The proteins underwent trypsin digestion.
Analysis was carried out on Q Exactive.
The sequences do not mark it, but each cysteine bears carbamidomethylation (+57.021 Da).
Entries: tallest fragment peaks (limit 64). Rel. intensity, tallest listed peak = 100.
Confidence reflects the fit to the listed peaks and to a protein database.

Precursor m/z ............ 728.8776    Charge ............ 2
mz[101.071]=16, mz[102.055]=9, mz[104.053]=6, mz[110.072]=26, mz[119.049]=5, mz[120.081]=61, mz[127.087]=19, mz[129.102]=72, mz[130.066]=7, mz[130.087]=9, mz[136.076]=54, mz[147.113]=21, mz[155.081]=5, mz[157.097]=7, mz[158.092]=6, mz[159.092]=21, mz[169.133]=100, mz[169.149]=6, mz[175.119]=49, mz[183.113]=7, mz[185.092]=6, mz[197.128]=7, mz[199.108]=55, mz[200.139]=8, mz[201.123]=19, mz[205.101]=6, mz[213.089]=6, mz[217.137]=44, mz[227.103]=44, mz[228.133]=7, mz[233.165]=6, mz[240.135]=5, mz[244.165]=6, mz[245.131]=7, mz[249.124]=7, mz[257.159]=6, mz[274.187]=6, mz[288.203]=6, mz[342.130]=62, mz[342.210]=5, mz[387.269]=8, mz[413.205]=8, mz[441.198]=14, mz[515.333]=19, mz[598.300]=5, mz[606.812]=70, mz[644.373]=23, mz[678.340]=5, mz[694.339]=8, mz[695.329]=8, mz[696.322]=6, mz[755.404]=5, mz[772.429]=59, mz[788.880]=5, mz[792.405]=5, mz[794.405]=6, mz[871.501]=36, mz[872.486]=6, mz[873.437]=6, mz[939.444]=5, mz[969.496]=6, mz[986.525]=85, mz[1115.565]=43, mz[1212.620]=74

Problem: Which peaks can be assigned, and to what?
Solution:
ion	m/z
y1	175.119
y2	274.187
y3	387.269
y4	515.333
y5	644.373
y6	772.429
y7	871.501
y8	986.525
y9	1115.565
y10	1212.620
y10++	606.812
b2	245.131
y1-NH3	158.092
y2-NH3	257.159
y6-NH3	755.404
y8-NH3	969.496
y10-NH3++	598.300
a2	217.137
int PE-CO	199.108
int VQ-CO	200.139
int PE	227.103
int VQ	228.133
int PED	342.130
int PEDV	441.198
imm(Q)	101.071
imm(E)	102.055
imm(M)	104.053

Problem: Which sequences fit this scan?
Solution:
1. LMPEDVQEQLVR	0.99

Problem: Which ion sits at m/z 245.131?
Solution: The peak at m/z 245.131 comes from b2, that is, the first 2 residues (LM), charge 1+.

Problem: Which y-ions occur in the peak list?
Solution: y1, y2, y3, y4, y5, y6, y7, y8, y9 and y10.

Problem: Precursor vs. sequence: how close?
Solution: Against the calculated m/z of 728.8769, the error is +1.0 ppm.

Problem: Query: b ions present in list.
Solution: b2.